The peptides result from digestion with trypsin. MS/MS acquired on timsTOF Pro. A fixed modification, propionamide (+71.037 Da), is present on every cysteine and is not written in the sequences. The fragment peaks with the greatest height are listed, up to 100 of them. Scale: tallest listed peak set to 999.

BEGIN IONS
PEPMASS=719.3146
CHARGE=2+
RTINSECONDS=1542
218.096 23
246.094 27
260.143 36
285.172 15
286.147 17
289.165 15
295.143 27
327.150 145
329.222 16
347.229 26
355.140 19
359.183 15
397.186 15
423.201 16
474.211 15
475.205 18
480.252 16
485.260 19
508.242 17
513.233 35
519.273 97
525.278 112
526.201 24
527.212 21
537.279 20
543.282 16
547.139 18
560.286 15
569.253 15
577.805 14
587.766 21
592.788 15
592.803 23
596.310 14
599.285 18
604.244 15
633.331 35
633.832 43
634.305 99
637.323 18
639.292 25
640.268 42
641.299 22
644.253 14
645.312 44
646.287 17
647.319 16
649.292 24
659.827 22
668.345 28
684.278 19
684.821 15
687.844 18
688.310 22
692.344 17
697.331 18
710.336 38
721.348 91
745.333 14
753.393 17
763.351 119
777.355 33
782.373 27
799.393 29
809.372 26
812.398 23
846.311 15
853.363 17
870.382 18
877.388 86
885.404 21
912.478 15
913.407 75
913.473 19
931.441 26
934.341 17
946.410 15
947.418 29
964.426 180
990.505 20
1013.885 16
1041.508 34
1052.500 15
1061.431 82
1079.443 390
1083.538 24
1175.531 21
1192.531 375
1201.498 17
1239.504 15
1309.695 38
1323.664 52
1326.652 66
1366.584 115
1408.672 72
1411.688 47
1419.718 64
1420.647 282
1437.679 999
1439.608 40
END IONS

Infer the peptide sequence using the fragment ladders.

The 2+ precursor ion, m/z 719.3146, has neutral mass 1436.615 Da.

Here is the y series, read from the C-terminus and starting from water plus a proton (19.018):
y? 347.229: +328.211 = a stretch that the mass alone does not identify
y? 519.273: +172.044 = a mass that would fit D + G
y? 634.305: +115.032 = D
y? 763.351: +129.046 = E
y? 877.388: +114.037 = N
y? 964.426: +87.038 = S
y? 1079.443: +115.017 = D
y? 1192.531: +113.088 = L/I
y? 1366.584: +174.053 = C(+71.04)
From the last y ion to the intact peptide (MH+): 71.04 = A

From a start of one proton (1.007), the b ions read from the N-terminal end:
b2 246.094: +245.087 = a mass that would fit A + C(+71.04), or M + N
b4 474.211: +228.117 = a mass that would fit D + L/I, or E + V

Sequence with mass gaps: ACLDSNED{172.044}{328.211}. L is written for L/I.

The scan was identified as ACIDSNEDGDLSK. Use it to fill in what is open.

GD weighs 172.048, for the gap of 172.044.
LSK weighs 328.211, for the gap of 328.211.
Total: 1436.609 Da calculated, 1436.615 Da from the precursor.

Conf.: 0.99
Peak annotations: 347.229 (y3), 519.273 (y5), 634.305 (y6), 763.351 (y7), 877.388 (y8), 964.426 (y9), 1079.443 (y10), 1192.531 (y11), 1366.584 (y12), 246.094 (b2), 474.211 (b4), 329.222 (y3-H2O), 745.333 (y7-H2O), 946.410 (y9-H2O), 1061.431 (y10-H2O), 587.766 (y11-H2O^2+), 218.096 (a2)